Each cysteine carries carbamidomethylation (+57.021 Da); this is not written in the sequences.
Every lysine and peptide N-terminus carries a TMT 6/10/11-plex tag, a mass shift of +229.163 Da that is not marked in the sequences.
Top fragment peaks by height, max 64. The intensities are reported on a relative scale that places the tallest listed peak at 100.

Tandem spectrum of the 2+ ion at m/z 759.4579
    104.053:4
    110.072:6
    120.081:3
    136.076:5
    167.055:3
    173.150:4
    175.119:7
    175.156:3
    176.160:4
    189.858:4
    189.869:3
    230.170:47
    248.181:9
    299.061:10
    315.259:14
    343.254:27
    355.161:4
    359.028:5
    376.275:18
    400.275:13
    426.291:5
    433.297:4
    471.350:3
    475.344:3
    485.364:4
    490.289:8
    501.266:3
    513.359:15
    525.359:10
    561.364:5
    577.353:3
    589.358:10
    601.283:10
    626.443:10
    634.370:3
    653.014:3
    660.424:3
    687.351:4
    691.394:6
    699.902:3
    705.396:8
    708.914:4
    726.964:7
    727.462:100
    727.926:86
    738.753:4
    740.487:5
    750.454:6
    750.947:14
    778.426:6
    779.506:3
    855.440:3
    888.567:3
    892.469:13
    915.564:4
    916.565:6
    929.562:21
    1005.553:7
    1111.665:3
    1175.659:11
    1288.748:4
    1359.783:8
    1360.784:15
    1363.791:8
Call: IGLINSGGGSGK
Estimated confidence: firm
Mods: only the fixed ones | Elemental formula: C60[13C]8H118N16[15N]2O20 | Precursor mass error: +2.2 ppm | Matched intensity: 35% | Backbone bonds with an ion: 10 of 11 | Precursor neutral mass: 1516.901 Da | Order taken from the database: G9-S10
Identified fragments: 230.170 whole tag, 315.259 a1, 343.254 b1, 376.275 y1, 400.275 b2, 433.297 y2, 485.364 a3, 513.359 b3, 577.353 y4, 626.443 b4, 634.370 y5, 691.394 y6, 740.487 b5, 750.454 p-H2O++, 750.947 p-NH3++, 778.426 y7, 892.469 y8, 1005.553 y9, 1175.659 y11

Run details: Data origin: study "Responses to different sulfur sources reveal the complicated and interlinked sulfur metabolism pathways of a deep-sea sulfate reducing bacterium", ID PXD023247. Origin (species): Oceanidesulfovibrio marinus. Experimental condition: run type: fraction series; strain: CS1; material: cells. The sample was digested using trypsin. Which instrument and fragmentation? Q Exactive Plus and HCD.